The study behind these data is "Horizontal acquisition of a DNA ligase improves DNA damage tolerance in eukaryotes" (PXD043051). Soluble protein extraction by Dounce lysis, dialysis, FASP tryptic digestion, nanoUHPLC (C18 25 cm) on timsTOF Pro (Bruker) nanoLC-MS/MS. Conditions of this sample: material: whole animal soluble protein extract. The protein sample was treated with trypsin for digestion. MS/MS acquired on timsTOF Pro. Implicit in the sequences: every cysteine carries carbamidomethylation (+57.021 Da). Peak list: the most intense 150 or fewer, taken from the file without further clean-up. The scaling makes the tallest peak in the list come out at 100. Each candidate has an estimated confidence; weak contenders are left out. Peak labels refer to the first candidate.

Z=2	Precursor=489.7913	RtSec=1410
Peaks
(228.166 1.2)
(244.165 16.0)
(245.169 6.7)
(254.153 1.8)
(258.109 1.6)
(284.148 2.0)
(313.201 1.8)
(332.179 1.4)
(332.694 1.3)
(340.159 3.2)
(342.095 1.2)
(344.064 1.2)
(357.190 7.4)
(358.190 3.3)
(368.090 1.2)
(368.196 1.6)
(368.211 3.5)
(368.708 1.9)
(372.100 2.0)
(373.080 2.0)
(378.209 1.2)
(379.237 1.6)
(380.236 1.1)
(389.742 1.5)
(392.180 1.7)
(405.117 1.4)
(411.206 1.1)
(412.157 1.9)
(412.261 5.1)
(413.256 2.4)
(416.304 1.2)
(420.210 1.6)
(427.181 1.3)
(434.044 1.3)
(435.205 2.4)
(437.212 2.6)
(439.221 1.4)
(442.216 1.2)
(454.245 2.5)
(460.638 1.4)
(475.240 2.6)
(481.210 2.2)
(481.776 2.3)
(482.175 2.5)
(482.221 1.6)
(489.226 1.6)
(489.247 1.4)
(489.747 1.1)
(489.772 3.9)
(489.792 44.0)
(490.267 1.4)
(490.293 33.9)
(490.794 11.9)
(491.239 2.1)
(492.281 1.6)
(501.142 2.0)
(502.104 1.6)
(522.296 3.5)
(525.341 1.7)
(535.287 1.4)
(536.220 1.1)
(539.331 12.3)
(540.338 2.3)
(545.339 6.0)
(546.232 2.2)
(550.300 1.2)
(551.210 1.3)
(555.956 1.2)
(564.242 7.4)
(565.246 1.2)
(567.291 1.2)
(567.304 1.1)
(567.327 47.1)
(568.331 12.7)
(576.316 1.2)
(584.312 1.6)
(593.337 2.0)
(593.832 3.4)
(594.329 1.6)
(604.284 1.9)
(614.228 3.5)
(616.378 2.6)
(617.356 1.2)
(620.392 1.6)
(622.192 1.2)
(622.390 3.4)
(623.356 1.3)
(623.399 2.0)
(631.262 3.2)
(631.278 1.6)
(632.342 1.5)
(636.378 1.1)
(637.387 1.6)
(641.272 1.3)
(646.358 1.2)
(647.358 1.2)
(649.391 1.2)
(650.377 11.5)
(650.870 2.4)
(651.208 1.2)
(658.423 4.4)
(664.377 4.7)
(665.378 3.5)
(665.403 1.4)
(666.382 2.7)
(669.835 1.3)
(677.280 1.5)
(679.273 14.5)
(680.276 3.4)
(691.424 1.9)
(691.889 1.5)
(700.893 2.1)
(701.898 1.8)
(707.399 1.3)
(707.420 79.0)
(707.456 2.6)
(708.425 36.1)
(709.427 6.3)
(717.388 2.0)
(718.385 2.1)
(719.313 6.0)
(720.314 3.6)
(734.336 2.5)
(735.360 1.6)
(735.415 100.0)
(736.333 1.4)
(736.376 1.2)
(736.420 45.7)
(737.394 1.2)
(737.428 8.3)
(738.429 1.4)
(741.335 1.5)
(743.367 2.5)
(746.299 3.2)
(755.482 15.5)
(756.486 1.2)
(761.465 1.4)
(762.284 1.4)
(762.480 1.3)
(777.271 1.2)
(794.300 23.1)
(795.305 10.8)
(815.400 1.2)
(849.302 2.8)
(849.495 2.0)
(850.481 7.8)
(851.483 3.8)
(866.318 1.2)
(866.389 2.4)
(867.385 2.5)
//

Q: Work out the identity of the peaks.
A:
  244.165 y2
  245.169 y2+i
  332.694 b6^2
  340.159 b3-NH3
  357.190 b3
  358.190 b3+i
  368.211 b7^2
  379.237 internal-PLPA
  412.261 y4
  437.212 b4-NH3
  454.245 b4
  489.792 p^2
  490.293 p^2+i
  490.794 p^2+2i
  525.341 y5
  539.331 a5
  540.338 a5+i
  550.300 b5-NH3
  567.327 b5
  568.331 b5+i
  622.390 y6
  623.399 y6+i
  646.358 b6-H2O
  647.358 b6-NH3
  664.377 b6
  665.378 b6+i
  666.382 b6+2i
  707.420 a7
  708.425 a7+i
  709.427 a7+2i
  718.385 b7-NH3
  735.415 b7
  736.420 b7+i
  737.428 b7+2i
  738.429 b7+3i
  761.465 y7-NH3

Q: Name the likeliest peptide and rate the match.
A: AERPLPAPK - 95%

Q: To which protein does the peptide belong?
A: glycine--tRNA ligase (EDS130_LOCUS7361, A0A813W9V3, Adineta ricciae), residues 434 to 442; it is shared, with other genes numbering 2.